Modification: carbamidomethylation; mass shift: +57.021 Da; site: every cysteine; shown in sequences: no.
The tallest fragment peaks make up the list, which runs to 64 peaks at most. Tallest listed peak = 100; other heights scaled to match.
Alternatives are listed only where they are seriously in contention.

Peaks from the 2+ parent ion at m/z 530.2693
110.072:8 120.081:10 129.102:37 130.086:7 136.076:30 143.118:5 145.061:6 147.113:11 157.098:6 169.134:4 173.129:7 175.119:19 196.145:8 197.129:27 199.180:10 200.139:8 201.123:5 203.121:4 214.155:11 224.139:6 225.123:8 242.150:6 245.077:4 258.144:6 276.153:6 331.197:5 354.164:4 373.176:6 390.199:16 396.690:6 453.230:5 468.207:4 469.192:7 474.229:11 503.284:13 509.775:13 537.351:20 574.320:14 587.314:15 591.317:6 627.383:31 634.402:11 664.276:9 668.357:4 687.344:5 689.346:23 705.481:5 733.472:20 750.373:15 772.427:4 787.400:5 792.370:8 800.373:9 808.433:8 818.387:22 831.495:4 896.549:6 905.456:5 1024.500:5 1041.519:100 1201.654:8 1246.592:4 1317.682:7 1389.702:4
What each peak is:
m/z 129.102: y1-H2O
m/z 689.346: y6
m/z 818.387: y7
m/z 390.199: y3
m/z 574.320: y5
m/z 503.284: y4
m/z 214.155: a2
m/z 147.113: y1
m/z 800.373: y7-H2O
m/z 225.123: b2-NH3
m/z 130.086: y1-NH3
m/z 469.192: b4-NH3
m/z 276.153: y2
m/z 224.139: b2-H2O
m/z 373.176: y3-NH3
m/z 258.144: y2-H2O
m/z 242.150: b2
m/z 468.207: b4-H2O
m/z 354.164: b3-NH3
Rank 1: QLEDALNEK
Posterior probability: 99%
Calculated mass: 1058.5244 Da; Error: -0.3 ppm; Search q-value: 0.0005; Observed mass: 1058.524 Da

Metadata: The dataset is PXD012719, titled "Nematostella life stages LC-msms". The sample material stems from Nematostella vectensis. Protease: trypsin. Instrument of acquisition: Q Exactive. Peaks come from MaxQuant's processed lists, in which most multiply charged fragments are given as 1+.